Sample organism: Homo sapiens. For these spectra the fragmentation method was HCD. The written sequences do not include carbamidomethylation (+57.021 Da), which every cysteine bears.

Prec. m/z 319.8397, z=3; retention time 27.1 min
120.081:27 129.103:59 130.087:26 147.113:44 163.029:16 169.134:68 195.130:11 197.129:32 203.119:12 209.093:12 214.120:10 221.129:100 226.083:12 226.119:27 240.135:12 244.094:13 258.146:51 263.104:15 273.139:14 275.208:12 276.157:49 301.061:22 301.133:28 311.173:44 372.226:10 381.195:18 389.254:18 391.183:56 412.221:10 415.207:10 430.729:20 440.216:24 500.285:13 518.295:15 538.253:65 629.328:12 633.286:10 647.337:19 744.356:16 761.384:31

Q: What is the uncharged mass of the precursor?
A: By the relation M = (m/z − 1.00728) × 3, M is 956.497 Da.

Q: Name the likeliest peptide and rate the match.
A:
1. PVNEENKK (99%)

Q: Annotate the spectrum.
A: y1-18 (129.103) | y1-17 (130.087) | y1 (147.113) | a2 (169.134) | y3(2+) (195.130) | b2 (197.129) | internal-VN (214.120) | internal-NE-18 (226.083) | internal-NE (244.094) | y2 (275.208) | b3 (311.173) | y3-17 (372.226) | y6(2+) (381.195) | y3 (389.254) | a4 (412.221) | y7(2+) (430.729) | b4 (440.216) | y4-18 (500.285) | y4 (518.295) | y5-18 (629.328) | y5 (647.337) | y6-17 (744.356) | y6 (761.384)

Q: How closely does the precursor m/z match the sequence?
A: theoretical_mz=319.8382; error=+4.8 ppm.

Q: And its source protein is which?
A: E3 ubiquitin-protein ligase SMURF2 (SMURF2, Q9HAU4), residues 572 to 579.

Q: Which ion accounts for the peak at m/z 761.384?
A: The peak at m/z 761.384 is y6: the last 6 residues (NEENKK), charge 1+.

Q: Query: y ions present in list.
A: y1, y2, y3, y4, y5, y6 and y7.